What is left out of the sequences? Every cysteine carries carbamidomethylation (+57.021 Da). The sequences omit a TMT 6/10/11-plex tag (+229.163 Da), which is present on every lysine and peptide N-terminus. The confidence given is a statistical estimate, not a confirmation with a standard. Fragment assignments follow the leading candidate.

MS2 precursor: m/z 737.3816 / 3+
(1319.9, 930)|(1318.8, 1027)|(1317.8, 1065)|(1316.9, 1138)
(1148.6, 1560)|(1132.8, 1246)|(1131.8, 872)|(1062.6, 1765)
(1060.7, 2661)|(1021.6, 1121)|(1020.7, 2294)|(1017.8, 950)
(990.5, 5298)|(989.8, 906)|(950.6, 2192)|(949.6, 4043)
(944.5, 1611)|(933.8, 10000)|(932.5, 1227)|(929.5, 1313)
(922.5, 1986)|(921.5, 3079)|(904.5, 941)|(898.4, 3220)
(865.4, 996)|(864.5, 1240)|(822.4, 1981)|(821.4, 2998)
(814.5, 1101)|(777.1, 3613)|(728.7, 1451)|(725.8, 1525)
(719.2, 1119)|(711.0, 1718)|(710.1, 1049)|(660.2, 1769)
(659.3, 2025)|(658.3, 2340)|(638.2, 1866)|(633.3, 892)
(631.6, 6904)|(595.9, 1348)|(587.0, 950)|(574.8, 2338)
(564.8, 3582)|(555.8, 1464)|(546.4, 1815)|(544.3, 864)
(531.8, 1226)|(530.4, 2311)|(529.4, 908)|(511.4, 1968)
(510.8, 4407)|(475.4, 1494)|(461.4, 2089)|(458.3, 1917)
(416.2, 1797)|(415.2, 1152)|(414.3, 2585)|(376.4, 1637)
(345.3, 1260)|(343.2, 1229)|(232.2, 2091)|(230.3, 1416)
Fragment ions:
- 232.2: y2 +GR
- 345.3: y3 +L
- 416.2: y4 +A
- 544.3: y5 +Q
- 658.3: y6 +N
- 821.4: y7 +Y
- 949.6: y8 +Q
- 475.4: y8^2
- 1062.6: y9 +I
- 531.8: y9^2
- 595.9: y10^2 +Q
- 864.5: b5
- 921.5: b6 +G
- 1020.7: b7 +V
- 510.8: b7^2
- 1148.6: b8 +Q
- 574.8: b8^2
- 631.6: b9^2 +I
- 777.1: b11^2 +QY
- 898.4: b13^2 +NQ
- 933.8: b14^2 +A
- 904.5: b6-NH3
- 822.4: y7+i
- 922.5: b6+i
- 950.6: y8+i
- 1021.6: b7+i
Candidates:
* M[+15.9949]MQDLGVQIQYNQALGR (50%)
* MM[+15.9949]QDLGVQIQYNQALGR (50%)
Too few site-determining ions to place the modification firmly.
From protein: dihydropyrimidine dehydrogenase (NADP(+)) (PAPYR_2780, A0ABQ8UP25)
Protein positions: 242-258
Measured neutral mass: 2209.123 Da

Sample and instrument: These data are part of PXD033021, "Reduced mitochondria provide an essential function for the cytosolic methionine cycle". The origin of the sample is Paratrimastix pyriformis. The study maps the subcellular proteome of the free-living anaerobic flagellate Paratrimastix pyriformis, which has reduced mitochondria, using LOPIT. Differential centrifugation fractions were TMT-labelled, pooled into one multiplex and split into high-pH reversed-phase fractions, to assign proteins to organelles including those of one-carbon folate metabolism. The sample: material: cells; tmt channels: differential centrifugation subcellular fractions (LOPIT). The proteins were cleaved with trypsin. These are CID spectra acquired on Orbitrap Fusion. Fragment m/z values are accurate only to about 0.5.